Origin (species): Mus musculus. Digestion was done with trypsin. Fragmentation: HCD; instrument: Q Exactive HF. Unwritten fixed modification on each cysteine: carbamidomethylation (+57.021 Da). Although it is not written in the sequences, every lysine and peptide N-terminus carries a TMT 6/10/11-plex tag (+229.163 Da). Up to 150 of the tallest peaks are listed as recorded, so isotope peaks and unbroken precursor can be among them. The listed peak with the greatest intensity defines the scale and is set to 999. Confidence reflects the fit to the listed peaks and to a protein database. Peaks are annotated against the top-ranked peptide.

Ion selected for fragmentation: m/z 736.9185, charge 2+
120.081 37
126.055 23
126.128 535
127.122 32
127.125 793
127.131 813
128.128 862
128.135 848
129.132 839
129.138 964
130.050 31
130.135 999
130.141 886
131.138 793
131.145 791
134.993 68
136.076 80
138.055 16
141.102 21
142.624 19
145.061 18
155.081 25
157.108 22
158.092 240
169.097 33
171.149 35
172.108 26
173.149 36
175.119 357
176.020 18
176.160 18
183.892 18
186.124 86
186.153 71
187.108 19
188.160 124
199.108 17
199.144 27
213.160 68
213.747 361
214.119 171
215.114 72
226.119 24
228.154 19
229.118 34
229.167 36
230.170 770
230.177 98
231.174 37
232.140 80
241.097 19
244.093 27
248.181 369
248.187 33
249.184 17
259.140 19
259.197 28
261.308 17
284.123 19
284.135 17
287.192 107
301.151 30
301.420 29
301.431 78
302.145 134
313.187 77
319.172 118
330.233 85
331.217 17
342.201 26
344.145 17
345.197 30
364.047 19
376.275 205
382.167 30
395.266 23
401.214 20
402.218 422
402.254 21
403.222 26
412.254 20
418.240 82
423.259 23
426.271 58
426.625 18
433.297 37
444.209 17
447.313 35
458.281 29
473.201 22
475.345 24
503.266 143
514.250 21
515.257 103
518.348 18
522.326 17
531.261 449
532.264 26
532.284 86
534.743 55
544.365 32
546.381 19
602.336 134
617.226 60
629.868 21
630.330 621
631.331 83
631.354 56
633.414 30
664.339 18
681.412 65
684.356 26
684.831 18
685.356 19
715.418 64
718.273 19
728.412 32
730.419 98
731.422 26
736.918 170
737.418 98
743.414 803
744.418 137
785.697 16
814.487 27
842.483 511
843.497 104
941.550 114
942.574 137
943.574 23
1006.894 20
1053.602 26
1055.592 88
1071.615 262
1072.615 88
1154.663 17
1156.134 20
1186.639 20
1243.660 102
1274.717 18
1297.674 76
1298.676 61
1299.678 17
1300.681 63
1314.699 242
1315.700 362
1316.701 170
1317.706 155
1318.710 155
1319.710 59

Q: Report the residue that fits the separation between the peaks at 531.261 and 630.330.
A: Gap of 99.069 observed, consistent with residue mass 99.068 for valine (V).

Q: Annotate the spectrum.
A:
mz,ion
126.128,reporter
127.122,reporter
127.125,reporter
127.131,reporter
128.128,reporter
128.135,reporter
129.132,reporter
129.138,reporter
130.135,reporter
130.141,reporter
131.138,reporter
131.145,reporter
145.061,int. SG
157.108,y1-18
158.092,y1-17
169.097,int. VS-18
171.149,int. VV-28
175.119,y1
186.124,int. VN-28
187.108,int. VS
199.144,int. VV
213.160,int. VL
214.119,int. VN
215.114,y2-17
229.118,int. EV
230.170,intact tag
231.174,intact tag isotope
232.140,y2
259.197,a1
287.192,b1
301.151,int. NVS
302.145,y3-17
313.187,int. VVN
319.172,y3
342.201,int. EVL
344.145,int. DEV
401.214,y4-17
402.218,b2
403.222,b2 isotope
412.254,int. VVNV
418.240,y4
426.271,int. LVVN
503.266,a3
515.257,y5-17
531.261,b3
532.264,b3 isotope
532.284,y5
602.336,a4
630.330,b4
631.331,b4 isotope
631.354,y6
715.418,a5
730.419,y7
731.422,y7 isotope
736.918,precursor^2
737.418,precursor^2 isotope
743.414,b5
744.418,b5 isotope
814.487,a6
842.483,b6
843.497,y8
941.550,b7
942.574,y9
943.574,y9 isotope
1053.602,y10-18
1055.592,b8
1071.615,y10
1072.615,y10 isotope
1154.663,b9
1186.639,y11

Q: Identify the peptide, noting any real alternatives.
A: GDEVLVVNVSGR - firm

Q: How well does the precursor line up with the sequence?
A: The expected m/z is 736.9171, making the error +1.8 ppm.